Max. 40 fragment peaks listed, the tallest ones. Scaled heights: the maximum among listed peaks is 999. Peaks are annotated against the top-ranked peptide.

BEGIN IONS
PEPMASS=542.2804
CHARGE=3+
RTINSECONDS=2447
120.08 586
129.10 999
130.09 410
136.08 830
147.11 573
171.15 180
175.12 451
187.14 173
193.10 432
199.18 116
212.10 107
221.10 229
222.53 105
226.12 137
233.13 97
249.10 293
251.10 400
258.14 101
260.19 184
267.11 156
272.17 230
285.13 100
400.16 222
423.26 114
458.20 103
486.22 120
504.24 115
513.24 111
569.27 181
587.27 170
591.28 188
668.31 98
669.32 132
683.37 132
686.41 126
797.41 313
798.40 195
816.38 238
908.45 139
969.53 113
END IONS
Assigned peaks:
mz,ion
129.10,y1-H2O
136.08,imm(Y)
147.11,y1
130.09,y1-NH3
797.41,y7
260.19,y2
569.27,b5-H2O
587.27,b5
908.45,y8-NH3
226.12,b2-NH3
683.37,y5
486.22,b4
423.26,y3
212.10,int. GGP
285.13,b5-H2O++
Peptide matches:
1. KNQDTLQGGPYYLK (prob. 99%)
Modifications: none | Theoretical neutral mass: 1623.8257 Da | Precursor mass error: -3.9 ppm | Protein: Ubiquitin carboxyl-terminal hydrolase 40 (Usp40, Q8BWR4) | Protein's organism: Mus musculus

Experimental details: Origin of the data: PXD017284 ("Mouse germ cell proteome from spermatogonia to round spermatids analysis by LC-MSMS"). The specimen is from Mus musculus. Sample conditions: material: male germ cells; fraction: fraction 3. Proteins were subjected to digestion with trypsin. Setup: Q Exactive HF, HCD.